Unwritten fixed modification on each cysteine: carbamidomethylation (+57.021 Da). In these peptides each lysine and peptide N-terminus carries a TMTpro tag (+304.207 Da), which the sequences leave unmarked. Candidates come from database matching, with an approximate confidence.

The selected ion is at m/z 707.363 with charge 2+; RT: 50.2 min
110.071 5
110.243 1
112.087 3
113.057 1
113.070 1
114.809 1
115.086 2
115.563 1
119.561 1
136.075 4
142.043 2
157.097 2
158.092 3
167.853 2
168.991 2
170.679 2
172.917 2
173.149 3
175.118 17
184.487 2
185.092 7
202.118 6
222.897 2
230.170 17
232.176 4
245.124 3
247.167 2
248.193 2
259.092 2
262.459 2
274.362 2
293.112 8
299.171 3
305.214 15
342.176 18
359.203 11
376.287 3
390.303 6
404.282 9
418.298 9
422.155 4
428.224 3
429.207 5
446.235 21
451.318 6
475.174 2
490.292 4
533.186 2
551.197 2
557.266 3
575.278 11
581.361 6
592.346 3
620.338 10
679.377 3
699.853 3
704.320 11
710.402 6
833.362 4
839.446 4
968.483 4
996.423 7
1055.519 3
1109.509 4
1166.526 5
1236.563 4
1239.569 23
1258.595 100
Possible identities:
- LYEEESPSR | 99%
Modified residues: only the fixed ones; Molecular formula: C55[13C]7H97N13[15N]2O22; Matched intensity: 41%; Protein match: Methylenetetrahydrofolate reductase (NADPH) (Mthfr, Q9WU20); Position in protein: 597-605; Protein's organism: Mus musculus; Measured neutral mass: 1412.711 Da
Labelled peaks: 112.087 = R-17 immonium; 136.075 = Y immonium; 158.092 = y1-17; 175.118 = y1; 245.124 = y2-17; 305.214 = whole tag; 342.176 = y3-17; 359.203 = y3; 390.303 = a1; 418.298 = b1; 422.155 = internal YEE; 428.224 = y4-18; 429.207 = y4-17; 446.235 = y4; 551.197 = internal YEEE; 557.266 = y5-18; 575.278 = y5; 581.361 = b2; 704.320 = y6; 710.402 = b3; 833.362 = y7; 839.446 = b4; 968.483 = b5; 996.423 = y8; 1055.519 = b6

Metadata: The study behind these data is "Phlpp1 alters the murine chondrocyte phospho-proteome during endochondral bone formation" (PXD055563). Taxonomy: Mus musculus. Sample conditions: material: chondrocytes; extract: total protein (unenriched); fraction: 03. Digestion: trypsin. Acquired on Orbitrap Fusion Lumos.